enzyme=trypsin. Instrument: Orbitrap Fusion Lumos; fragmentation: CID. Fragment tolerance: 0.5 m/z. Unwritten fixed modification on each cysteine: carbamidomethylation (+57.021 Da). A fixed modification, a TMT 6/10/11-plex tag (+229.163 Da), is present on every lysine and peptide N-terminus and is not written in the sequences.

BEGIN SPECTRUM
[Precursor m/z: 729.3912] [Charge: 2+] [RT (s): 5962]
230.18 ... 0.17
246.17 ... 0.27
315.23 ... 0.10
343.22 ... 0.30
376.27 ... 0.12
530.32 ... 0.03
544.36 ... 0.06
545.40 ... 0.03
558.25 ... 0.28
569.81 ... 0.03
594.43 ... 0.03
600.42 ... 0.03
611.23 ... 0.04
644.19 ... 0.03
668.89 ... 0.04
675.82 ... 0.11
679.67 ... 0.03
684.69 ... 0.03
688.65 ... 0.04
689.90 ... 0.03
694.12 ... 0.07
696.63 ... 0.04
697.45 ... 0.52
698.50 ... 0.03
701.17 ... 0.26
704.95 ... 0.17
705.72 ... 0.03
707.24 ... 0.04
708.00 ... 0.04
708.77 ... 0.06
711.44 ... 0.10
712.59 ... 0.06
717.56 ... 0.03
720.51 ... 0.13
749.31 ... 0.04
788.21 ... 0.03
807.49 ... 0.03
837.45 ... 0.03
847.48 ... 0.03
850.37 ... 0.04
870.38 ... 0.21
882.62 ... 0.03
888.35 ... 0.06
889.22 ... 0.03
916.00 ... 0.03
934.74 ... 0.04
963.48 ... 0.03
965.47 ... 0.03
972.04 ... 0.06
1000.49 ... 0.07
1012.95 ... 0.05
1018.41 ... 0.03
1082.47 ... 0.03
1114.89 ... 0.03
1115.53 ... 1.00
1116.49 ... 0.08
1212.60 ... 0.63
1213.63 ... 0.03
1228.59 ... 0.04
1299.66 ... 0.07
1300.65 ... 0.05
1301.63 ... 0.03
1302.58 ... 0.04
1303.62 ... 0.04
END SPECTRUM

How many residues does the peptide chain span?
10 residues long.

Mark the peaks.
y2 = 246.17, y6 = 807.49, y8 = 1018.41, y9 = 1115.53, y9²⁺ = 558.25, b1 = 343.22, b5 = 837.45, b8 = 1212.60, a1 = 315.23, precursor-H2O²⁺ = 720.51, y9 M+1 = 1116.49, b8 M+1 = 1213.63

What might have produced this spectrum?
IPPNWYPDAR
Confidence: 98%
Also possible: none

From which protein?
ATP-dependent RNA helicase SUPV3L1, mitochondrial (SUPV3L1, Q8IYB8), residues 187 to 196.

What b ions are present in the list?
b1, b5 and b8.

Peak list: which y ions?
y2, y6, y8 and y9.